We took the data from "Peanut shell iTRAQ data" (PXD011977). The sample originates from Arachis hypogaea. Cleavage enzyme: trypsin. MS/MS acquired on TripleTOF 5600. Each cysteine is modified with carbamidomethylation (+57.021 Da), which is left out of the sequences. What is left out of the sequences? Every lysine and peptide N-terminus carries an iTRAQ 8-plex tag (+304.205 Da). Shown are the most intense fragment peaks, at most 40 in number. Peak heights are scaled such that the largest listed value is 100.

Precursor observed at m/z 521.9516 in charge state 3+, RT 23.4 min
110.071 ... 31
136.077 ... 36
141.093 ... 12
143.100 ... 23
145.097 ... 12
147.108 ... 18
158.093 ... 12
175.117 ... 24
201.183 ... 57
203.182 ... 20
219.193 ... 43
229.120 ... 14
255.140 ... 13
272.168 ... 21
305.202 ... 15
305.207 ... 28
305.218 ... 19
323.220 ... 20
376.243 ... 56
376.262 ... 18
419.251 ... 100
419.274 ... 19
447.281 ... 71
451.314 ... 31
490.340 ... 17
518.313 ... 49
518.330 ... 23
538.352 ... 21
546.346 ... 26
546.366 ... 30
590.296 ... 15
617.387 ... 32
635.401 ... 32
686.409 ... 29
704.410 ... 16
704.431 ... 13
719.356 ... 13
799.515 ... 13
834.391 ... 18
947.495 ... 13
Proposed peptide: NVVLDEFGNPR - confident, 99%
PTMs: only the fixed ones; Elemental formula: C62[13C]7H110N19[15N]O21; Bonds covered: 7 of 10; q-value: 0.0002; Precursor neutral mass: 1562.833 Da
Marked peaks:
| m/z | ion |
|---|---|
| 158.093 | y1-NH3 |
| 175.117 | y1 |
| 255.140 | y2-NH3 |
| 272.168 | y2 |
| 305.207 | intact tag |
| 419.251 | b1 |
| 518.330 | b2 |
| 590.296 | y5 |
| 617.387 | b3 |
| 719.356 | y6 |